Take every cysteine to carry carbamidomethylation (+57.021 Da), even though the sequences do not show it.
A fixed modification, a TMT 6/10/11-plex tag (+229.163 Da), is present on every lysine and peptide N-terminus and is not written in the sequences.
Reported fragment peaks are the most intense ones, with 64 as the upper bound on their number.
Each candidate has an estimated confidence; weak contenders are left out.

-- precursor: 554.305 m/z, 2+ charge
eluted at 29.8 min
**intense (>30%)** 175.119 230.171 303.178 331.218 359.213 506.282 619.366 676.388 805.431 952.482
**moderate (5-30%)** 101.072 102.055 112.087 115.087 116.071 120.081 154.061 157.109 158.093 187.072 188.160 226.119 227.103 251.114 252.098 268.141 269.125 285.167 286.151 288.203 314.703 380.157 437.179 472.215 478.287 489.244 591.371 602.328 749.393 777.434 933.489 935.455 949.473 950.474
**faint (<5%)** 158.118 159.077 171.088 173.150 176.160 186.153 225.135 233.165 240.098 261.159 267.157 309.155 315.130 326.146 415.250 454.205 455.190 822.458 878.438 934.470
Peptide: EFLGEQR, probability 0.99
Bond coverage: 6 of 6; Organism: Mus musculus; Stretches of unproven order: none
Fragment ions:
- immonium Q, 101.072
- immonium E, 102.055
- immonium R-17, 112.087
- immonium F, 120.081
- y1-18, 157.109
- y1-17, 158.093
- int GE-28, 159.077
- y1, 175.119
- int GE, 187.072
- intact tag, 230.171
- int FL-28, 233.165
- int FL, 261.159
- y2-18, 285.167
- y2-17, 286.151
- y2, 303.178
- int GEQ, 315.130
- a1, 331.218
- b1, 359.213
- y4-17, 472.215
- a2, 478.287
- y4, 489.244
- b2, 506.282
- a3, 591.371
- y5, 602.328
- b3, 619.366
- b4, 676.388
- y6, 749.393
- a5, 777.434
- b5, 805.431
- b6, 933.489

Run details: Origin (species): Mus musculus. Recorded for this sample: strain: C57BL/6 background; material: tibialis anterior muscle; health: mixed: healthy and Duchenne muscular dystrophy models; time: 80 weeks of age; multiplexed genotypes: wild type, mdx, mdx52 (3 mice each); fraction: IEF fraction 44. The proteins underwent trypsin digestion. Measured on Q Exactive (HCD).